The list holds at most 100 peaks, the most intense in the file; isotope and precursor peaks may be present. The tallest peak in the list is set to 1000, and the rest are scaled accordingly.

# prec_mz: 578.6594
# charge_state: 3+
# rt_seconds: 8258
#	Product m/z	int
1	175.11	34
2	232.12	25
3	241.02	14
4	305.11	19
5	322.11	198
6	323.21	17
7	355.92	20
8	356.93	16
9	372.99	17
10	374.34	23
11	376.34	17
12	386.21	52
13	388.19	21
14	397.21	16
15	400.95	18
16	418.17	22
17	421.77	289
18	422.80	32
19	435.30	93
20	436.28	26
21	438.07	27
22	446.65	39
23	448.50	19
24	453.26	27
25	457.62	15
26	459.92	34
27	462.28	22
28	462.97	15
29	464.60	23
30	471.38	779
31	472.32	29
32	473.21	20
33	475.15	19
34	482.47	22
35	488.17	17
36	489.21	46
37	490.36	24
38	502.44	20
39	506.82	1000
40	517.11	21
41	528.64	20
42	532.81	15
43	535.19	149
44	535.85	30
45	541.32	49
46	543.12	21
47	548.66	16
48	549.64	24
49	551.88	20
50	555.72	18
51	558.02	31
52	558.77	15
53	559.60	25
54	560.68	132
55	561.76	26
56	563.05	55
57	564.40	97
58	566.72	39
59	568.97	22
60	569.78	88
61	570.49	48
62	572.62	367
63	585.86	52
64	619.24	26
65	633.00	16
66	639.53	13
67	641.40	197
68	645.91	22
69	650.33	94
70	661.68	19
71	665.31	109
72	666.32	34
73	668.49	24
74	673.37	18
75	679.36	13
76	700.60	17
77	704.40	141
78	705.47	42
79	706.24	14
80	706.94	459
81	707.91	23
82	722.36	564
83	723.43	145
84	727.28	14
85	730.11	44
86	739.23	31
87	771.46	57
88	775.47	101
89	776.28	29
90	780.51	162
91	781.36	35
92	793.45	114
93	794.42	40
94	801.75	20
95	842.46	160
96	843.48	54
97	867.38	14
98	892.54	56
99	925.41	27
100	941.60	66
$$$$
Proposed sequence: (+229.16)-EALEVAVAGTELFR
Probability correct: 99%
PTMs: a TMT 6/10/11-plex tag on the N-terminus
Formula: C75[13C]4H129N18[15N]O24
Monoisotopic mass: 1732.9562 Da
Explained intensity: 76%
Cleavages seen: 9 of 13
Protein match: U3 small nucleolar RNA-associated protein 6 homolog (UTP6, Q9NYH9)
Observed mass: 1732.956 Da
Order taken from the database: E1-V5
Matched peaks: 175.11 = y1 | 322.11 = y2 | 435.30 = y3 | 564.40 = y4 | 665.31 = y5 | 722.36 = y6 | 793.45 = y7 | 892.54 = y8 | 482.47 = y9(2+) | 771.46 = b5 | 842.46 = b6 | 421.77 = b6(2+) | 941.60 = b7 | 471.38 = b7(2+) | 506.82 = b8(2+) | 535.19 = b9(2+) | 585.86 = b10(2+) | 650.33 = b11(2+) | 706.94 = b12(2+) | 780.51 = b13(2+) | 704.40 = y6-H2O | 775.47 = y7-H2O | 641.40 = b11-H2O(2+) | 572.62 = precursor-H2O(3+) | 436.28 = y3+i | 666.32 = y5+i | 705.47 = y6-H2O+i | 723.43 = y6+i | 776.28 = y7-H2O+i | 794.42 = y7+i | 843.48 = b6+i

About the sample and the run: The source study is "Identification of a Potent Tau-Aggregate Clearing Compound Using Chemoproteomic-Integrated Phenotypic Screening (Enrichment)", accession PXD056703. Derived from Homo sapiens. Proteolytic enzyme: trypsin. Spectra were acquired by CID fragmentation; the instrument was Orbitrap Fusion Lumos. The fragment scans are low resolution (about ±0.5 m/z).